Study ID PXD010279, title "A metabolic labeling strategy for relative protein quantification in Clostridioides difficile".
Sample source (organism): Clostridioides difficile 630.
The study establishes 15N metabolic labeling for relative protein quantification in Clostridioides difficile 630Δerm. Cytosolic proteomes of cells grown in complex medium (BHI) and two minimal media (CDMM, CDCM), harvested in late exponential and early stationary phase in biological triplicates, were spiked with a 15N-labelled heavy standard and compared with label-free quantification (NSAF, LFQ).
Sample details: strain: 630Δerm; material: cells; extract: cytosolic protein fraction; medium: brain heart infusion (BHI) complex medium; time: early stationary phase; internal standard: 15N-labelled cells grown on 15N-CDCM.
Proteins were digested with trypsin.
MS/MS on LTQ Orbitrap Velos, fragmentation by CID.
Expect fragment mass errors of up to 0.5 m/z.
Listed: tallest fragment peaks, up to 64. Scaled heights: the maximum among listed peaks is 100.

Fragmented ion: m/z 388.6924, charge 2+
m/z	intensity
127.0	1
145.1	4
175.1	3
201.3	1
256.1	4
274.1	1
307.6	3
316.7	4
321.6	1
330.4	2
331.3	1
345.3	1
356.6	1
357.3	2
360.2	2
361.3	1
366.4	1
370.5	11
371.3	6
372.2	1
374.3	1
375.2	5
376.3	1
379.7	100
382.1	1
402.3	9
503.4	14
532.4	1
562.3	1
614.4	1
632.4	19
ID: GSETPTGK [0.99]
Formula: C31H53N9O14; Precursor mass error: -1.2 ppm; Share of listed intensity explained: 78%; Precursor neutral mass: 775.370 Da; Residues whose order the peaks leave open: P5-K8
Peaks accounted for: 402.3 y(4), 503.4 y(5), 632.4 y(6), 316.7 y(6) 2+, 360.2 y(7) 2+, 145.1 b(2), 375.2 b(4), 256.1 b(3)-H2O, 379.7 prec-H2O 2+, 376.3 b(4) M+1